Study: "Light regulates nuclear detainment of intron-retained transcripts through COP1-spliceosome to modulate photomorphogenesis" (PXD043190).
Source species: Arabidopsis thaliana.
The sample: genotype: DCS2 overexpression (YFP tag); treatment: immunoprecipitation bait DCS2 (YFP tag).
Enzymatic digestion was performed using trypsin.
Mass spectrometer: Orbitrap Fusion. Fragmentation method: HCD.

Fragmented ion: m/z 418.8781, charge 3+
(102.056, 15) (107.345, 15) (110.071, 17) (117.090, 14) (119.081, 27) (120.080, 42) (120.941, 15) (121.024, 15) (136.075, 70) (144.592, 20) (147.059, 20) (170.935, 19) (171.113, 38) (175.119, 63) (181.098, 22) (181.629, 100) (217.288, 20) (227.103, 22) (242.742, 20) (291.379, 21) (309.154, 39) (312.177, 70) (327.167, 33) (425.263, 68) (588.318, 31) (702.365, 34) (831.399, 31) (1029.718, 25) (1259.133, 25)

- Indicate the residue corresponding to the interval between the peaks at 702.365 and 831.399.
  The gap comes to 129.034. The residue that fits is glutamate (E), residue mass 129.043.

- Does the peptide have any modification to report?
  No reportable modification.

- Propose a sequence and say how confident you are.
  PTQPENYLHR
Reliability: very strong, 99%

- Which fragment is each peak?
  175.119 is y1 | 312.177 is y2 | 425.263 is y3 | 588.318 is y4 | 702.365 is y5 | 831.399 is y6 | 327.167 is b3 | 181.098 is b2-18 | 309.154 is b3-18 | 171.113 is a2 | 227.103 is internal PE | 102.056 is Imm-E | 110.071 is Imm-H | 136.075 is Imm-Y